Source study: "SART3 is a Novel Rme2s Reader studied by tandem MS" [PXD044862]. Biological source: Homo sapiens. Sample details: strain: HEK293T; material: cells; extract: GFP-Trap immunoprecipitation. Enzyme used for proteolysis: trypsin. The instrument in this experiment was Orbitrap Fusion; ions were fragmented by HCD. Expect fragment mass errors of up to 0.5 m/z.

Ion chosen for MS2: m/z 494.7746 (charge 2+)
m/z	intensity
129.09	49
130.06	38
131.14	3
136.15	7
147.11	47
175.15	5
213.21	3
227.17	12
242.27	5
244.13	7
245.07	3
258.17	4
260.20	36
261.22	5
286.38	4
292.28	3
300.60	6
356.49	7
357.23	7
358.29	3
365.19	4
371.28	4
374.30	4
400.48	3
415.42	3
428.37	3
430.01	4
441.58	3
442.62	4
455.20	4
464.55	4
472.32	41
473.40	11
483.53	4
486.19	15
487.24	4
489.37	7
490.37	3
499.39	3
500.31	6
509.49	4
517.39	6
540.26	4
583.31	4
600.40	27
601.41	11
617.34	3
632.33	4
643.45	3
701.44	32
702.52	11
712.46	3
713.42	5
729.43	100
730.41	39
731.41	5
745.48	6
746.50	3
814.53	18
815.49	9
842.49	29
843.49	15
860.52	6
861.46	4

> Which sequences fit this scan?
SRLDQELK
Confidence: fairly confident
Close rivals: none found

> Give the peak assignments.
y1-H2O (129.09), y1 (147.11), b2-NH3 (227.17), y2-H2O (242.27), b2 (244.13), y2 (260.20), b3 (357.23), y3-H2O (371.28), b4-NH3 (455.20), b4 (472.32), b4 isotope (473.40), y4-H2O (499.39), y4-NH3 (500.31), y4 (517.39), b5-NH3 (583.31), b5 (600.40), b5 isotope (601.41), y5 (632.33), b6-NH3 (712.46), b6 (729.43), b6 isotope (730.41), y6 (745.48), y6 isotope (746.50), a7 (814.53), b7 (842.49), b7 isotope (843.49)